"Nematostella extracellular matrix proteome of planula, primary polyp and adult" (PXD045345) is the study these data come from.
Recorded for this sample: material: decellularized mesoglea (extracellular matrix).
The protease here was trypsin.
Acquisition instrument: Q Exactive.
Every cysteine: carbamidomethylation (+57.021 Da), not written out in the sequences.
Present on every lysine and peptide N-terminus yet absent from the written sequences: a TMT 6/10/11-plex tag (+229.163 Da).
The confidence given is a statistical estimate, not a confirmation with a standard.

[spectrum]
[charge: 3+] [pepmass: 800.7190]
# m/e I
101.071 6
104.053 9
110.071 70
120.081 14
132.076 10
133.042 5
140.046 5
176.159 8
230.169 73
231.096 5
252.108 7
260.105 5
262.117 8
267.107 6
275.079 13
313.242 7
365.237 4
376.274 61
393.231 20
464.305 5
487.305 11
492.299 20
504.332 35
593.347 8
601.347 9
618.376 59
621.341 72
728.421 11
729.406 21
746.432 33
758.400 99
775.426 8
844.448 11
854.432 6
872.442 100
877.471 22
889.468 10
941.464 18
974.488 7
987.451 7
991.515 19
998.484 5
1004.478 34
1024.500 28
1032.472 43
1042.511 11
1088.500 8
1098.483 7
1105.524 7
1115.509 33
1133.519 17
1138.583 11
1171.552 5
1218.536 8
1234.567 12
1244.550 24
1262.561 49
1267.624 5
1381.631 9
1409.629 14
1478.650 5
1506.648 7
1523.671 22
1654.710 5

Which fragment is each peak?
872.442 b(5)
758.400 b(4)
230.169 whole tag
621.341 b(3)
110.071 imm H
376.274 y(1)
618.376 y(3)
1262.561 b(8)
1032.472 b(6)
504.332 y(2)
1004.478 a(6)
1115.509 b(7)-18
746.432 y(4)
1244.550 b(8)-18
877.471 y(5)
1523.671 b(10)
729.406 y(4)-17
393.231 b(1)
492.299 b(2)
991.515 y(6)
1133.519 b(7)
1409.629 b(9)
120.081 imm F
275.079 int(NC)
1234.567 a(8)
1138.583 y(7)
487.305 y(2)-17
728.421 y(4)-18
844.448 a(5)
601.347 y(3)-17
104.053 imm M
1381.631 a(9)
262.117 int(FN)
593.347 a(3)
974.488 y(6)-17
1506.648 b(10)-17
252.108 int(HN)
1105.524 a(7)
101.071 imm Q
267.107 int(EH)
854.432 b(5)-18
133.042 imm C(cam)
231.096 int(TE)
260.105 int(MQ)
1654.710 b(11)
1267.624 y(8)
464.305 a(2)
365.237 a(1)

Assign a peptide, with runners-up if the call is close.
1. YVEHNCTEFNMQNQK, secure

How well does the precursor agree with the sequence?
Calculated m/z 800.7207 implies an error of -2.2 ppm.

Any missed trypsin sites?
Zero missed sites.

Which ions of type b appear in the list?
b1, b2, b3, b4, b5, b6, b7, b8, b9, b10 and b11.

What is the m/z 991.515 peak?
m/z 991.515 is labelled y(6), which refers to the last 6 residues (NMQNQK), charge 1+.